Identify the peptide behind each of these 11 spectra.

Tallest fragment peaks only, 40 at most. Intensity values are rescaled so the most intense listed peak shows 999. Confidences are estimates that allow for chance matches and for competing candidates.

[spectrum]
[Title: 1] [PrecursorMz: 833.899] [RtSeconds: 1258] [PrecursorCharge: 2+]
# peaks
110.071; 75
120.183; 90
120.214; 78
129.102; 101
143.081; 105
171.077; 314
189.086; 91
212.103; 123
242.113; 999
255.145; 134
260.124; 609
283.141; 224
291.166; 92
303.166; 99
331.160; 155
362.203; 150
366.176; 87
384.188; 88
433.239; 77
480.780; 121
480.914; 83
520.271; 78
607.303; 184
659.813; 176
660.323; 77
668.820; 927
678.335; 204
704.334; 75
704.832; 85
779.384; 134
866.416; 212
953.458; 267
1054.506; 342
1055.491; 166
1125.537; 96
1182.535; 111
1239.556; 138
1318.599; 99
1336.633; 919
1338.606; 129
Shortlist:
1. STAAPGGATSSTASSAAGSK - 99%
Labelled peaks:
242.113 → b3-H2O
668.820 → y16^2+
1336.633 → y16
260.124 → b3
1054.506 → y12
171.077 → b2-H2O
953.458 → y11
283.141 → internal APGG
866.416 → y10
678.335 → y8
607.303 → y7
659.813 → y16-H2O^2+
331.160 → b4
362.203 → y4
779.384 → y9
212.103 → internal PGG
143.081 → internal AA
129.102 → y1-H2O
303.166 → a4
1125.537 → y13
291.166 → y3
189.086 → b2
384.188 → internal PGGAT
704.832 → y17^2+ M+1
520.271 → y6
433.239 → y5
660.323 → y8-H2O
704.334 → y17^2+

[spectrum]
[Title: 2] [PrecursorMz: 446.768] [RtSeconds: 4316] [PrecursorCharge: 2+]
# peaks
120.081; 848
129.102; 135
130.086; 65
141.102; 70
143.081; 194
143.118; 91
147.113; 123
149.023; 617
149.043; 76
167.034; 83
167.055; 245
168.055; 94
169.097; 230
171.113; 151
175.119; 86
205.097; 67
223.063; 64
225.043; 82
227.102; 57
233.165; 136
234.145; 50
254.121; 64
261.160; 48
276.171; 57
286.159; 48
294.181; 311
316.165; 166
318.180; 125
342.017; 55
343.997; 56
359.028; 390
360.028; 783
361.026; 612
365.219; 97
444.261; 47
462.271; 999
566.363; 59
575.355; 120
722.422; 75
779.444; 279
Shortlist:
1. LGFLPAFK - 99%
Labelled peaks:
462.271 → y4
120.081 → F immonium
294.181 → y2
779.444 → y7
169.097 → internal PA
316.165 → internal PAF
171.113 → b2
233.165 → internal FL-CO
129.102 → y1-H2O
318.180 → b3
147.113 → y1
575.355 → y5
365.219 → y3
143.118 → a2
722.422 → y6
141.102 → internal PA-CO
205.097 → internal GF
130.086 → y1-NH3
276.171 → y2-H2O
261.160 → internal FL
444.261 → y4-H2O

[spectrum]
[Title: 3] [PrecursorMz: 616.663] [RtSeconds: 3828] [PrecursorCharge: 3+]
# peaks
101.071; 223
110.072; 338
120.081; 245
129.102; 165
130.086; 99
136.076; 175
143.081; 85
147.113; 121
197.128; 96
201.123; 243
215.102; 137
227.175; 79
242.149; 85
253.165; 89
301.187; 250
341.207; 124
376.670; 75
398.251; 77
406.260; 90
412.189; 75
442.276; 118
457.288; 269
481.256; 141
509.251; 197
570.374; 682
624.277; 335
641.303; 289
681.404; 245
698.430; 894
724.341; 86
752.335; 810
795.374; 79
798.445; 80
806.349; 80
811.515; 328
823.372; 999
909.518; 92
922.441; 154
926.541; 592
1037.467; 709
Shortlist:
1. [-17.0265]-QLFHDQAVDIQIRPGK - 99%
Labelled peaks:
823.372 → b7
698.430 → y6
752.335 → b6
1037.467 → b9
570.374 → y5
926.541 → y8
110.072 → H immonium
624.277 → b5
811.515 → y7
457.288 → y4
301.187 → y3
120.081 → F immonium
681.404 → y6-NH3
101.071 → Q immonium
509.251 → b4
129.102 → y1-H2O
922.441 → b8
481.256 → a4
215.102 → internal VD
341.207 → y6-NH3^2+
147.113 → y1
130.086 → y1-NH3
197.128 → a2
909.518 → y8-NH3
406.260 → y7^2+
724.341 → a6
242.149 → internal IQ
806.349 → b7-NH3
795.374 → a7
398.251 → internal QIR
376.670 → b6^2+
412.189 → b7^2+

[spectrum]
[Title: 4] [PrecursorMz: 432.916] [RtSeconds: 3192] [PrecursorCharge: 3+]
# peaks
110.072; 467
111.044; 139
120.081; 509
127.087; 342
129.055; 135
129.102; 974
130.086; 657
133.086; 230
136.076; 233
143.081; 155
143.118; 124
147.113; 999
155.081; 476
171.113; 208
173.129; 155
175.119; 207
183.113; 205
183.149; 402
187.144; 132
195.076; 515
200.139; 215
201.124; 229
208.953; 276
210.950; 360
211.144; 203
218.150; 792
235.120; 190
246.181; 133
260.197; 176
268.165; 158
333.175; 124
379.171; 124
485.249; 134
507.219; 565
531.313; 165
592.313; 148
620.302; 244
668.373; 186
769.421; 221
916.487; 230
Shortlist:
1. IGPLFTHVVDAK - 99%
Labelled peaks:
147.113 → y1
129.102 → y1-H2O
218.150 → y2
130.086 → y1-NH3
120.081 → F immonium
155.081 → internal GP
110.072 → H immonium
183.149 → internal PL-CO
127.087 → internal GP-CO
916.487 → y8
201.124 → y2-NH3
769.421 → y7
200.139 → y2-H2O
171.113 → b2
211.144 → internal PL
668.373 → y6
531.313 → y5
268.165 → b3
485.249 → internal FTHV
333.175 → y3
143.118 → a2

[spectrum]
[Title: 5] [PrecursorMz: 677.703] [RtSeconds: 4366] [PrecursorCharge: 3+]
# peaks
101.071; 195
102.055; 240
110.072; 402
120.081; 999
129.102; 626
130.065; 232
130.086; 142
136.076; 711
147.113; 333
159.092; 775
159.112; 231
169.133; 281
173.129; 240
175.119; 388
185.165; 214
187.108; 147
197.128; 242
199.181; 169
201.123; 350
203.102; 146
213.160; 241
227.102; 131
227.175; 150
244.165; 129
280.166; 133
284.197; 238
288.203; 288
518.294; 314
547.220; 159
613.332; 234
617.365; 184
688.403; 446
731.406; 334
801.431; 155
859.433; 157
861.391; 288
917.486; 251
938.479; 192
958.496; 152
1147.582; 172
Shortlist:
1. KLSYPVPVTEWNVTELR - 99%
Labelled peaks:
159.092 → W immonium
136.076 → Y immonium
688.403 → b6
175.119 → y1
731.406 → y6
518.294 → y4
288.203 → y2
917.486 → y7
102.055 → E immonium
617.365 → y5
1147.582 → y9

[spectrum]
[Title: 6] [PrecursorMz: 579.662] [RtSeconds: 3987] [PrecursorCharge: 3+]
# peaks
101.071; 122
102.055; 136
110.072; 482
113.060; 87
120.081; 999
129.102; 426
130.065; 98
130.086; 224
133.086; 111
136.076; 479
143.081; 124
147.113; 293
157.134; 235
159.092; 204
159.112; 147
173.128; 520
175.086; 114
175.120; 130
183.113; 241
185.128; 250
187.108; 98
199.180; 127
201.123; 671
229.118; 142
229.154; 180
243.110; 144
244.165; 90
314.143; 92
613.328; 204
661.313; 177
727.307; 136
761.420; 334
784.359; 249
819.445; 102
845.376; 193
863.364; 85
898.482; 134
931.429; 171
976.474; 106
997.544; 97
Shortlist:
1. ISLNQALVHPFIQEK - 90%
Labelled peaks:
120.081 → F immonium
201.123 → b2
173.128 → a2
110.072 → H immonium
129.102 → y1-H2O
761.420 → y6
147.113 → y1
185.128 → internal AL
183.113 → b2-H2O
157.134 → internal AL-CO
130.086 → y1-NH3
243.110 → internal NQ
102.055 → E immonium
898.482 → y7
101.071 → Q immonium
997.544 → y8

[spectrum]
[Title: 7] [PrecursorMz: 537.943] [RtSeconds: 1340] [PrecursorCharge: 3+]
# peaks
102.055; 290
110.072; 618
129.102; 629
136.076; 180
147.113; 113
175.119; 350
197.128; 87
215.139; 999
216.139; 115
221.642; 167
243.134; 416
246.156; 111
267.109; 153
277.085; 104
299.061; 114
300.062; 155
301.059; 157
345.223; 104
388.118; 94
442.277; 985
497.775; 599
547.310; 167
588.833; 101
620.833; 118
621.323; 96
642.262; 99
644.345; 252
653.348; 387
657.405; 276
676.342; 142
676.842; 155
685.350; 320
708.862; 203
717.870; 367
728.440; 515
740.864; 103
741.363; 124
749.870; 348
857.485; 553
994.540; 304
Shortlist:
1. LEEM[+15.9949]VHEASKPVAR - 99%
Labelled peaks:
215.139 → a2
442.277 → y4
110.072 → H immonium
497.775 → y9^2+
857.485 → y8
728.440 → y7
243.134 → b2
653.348 → y12-CH4SO^2+
717.870 → y13-CH4SO^2+
175.119 → y1
749.870 → y13^2+
685.350 → y12^2+
994.540 → y9
102.055 → E immonium
657.405 → y6
547.310 → y10^2+
221.642 → y4^2+
676.842 → y12-NH3^2+
267.109 → internal HE
676.342 → y12-H2O^2+
741.363 → y13-NH3^2+
620.833 → y11^2+
246.156 → y2
345.223 → y3
277.085 → internal EM[+15.9949]
740.864 → y13-H2O^2+
197.128 → internal PV

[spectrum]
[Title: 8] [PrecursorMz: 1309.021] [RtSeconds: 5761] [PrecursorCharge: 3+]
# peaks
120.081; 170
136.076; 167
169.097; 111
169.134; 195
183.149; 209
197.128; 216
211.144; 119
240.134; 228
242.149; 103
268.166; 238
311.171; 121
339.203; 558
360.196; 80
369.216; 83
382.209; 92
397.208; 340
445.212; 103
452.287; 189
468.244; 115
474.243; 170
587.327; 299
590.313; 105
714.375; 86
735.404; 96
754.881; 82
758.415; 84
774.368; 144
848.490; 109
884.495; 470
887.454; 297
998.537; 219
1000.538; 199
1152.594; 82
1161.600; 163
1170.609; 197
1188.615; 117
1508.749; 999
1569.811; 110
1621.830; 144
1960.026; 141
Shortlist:
1. IPSLM[+15.9949]SLELSTPAAAAPVAEPIQLPSYYNPSIINANR - 90%
Labelled peaks:
1508.749 → y13
339.203 → internal PIQ
884.495 → y8
397.208 → internal PVAE
587.327 → y5
887.454 → b8
268.166 → internal APV
240.134 → internal PAA
998.537 → y9
197.128 → internal PV
183.149 → a2
1000.538 → b9
1170.609 → b11-H2O
169.134 → internal PV-CO
452.287 → internal PIQL
474.243 → y4
136.076 → Y immonium
1161.600 → y10
1621.830 → y14
1960.026 → y17
311.171 → internal PAAA
211.144 → b2
1188.615 → b11
468.244 → internal EPIQ
169.097 → internal PA
1569.811 → b16
242.149 → internal IQ
445.212 → internal PSLM[+15.9949]
382.209 → internal PAAAA
758.415 → b7
754.881 → y13^2+
360.196 → y3

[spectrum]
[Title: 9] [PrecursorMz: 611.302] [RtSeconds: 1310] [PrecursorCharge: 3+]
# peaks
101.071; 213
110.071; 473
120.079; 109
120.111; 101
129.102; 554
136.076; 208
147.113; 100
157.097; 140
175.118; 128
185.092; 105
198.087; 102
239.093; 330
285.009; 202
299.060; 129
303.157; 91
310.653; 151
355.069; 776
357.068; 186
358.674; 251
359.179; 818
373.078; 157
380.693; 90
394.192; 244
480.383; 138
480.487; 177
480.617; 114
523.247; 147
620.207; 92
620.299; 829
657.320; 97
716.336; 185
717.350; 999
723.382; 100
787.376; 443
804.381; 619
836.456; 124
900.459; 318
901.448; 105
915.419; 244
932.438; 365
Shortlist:
1. KPSQM[+15.9949]QAIQSPPSSSSR - 99%
Labelled peaks:
717.350 → y7
620.299 → y6
359.179 → y7^2+
804.381 → y8
787.376 → b7
932.438 → y9
900.459 → b8
358.674 → b6^2+
915.419 → y9-NH3
394.192 → b7^2+
101.071 → Q immonium
716.336 → b6
310.653 → y6^2+
523.247 → y5
157.097 → b3^2+
175.118 → y1
836.456 → b8-CH4SO
185.092 → internal PS
723.382 → b7-CH4SO

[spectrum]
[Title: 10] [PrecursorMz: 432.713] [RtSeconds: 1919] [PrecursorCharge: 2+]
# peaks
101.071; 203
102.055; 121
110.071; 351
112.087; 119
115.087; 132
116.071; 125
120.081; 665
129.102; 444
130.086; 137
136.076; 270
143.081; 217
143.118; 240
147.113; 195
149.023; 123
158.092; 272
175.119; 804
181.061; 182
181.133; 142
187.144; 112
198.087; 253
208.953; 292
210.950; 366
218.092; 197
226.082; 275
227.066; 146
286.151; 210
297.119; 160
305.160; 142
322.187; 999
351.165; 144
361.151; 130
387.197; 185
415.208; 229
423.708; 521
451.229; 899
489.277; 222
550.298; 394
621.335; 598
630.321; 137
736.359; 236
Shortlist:
1. QDAVEFR - 99%
Labelled peaks:
322.187 → y2
451.229 → y3
175.119 → y1
120.081 → F immonium
621.335 → y5
423.708 → p-H2O^2+
550.298 → y4
226.082 → b2-H2O
158.092 → y1-NH3
736.359 → y6
101.071 → a1
297.119 → b3-H2O
227.066 → b2-NH3
305.160 → y2-NH3
102.055 → E immonium
112.087 → R-NH3 immonium

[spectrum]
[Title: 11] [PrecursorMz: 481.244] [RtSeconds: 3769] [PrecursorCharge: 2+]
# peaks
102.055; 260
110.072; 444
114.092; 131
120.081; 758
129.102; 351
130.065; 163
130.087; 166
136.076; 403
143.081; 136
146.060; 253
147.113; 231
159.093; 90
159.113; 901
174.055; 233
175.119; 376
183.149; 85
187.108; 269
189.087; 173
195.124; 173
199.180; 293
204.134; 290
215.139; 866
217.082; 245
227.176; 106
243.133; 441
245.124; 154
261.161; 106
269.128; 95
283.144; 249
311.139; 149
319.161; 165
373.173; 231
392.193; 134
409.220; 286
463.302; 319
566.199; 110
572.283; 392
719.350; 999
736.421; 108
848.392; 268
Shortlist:
1. LEFYFSR - 99%
Labelled peaks:
719.350 → y5
215.139 → a2
120.081 → F immonium
243.133 → b2
136.076 → Y immonium
572.283 → y4
175.119 → y1
409.220 → y3
848.392 → y6
102.055 → E immonium
283.144 → internal FY-CO
245.124 → y2-NH3
311.139 → internal FY
392.193 → y3-NH3

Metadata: Organism(s): Drosophila melanogaster. Proteins were digested with trypsin. Mass spectrometer: Q Exactive. Fragmentation method: HCD.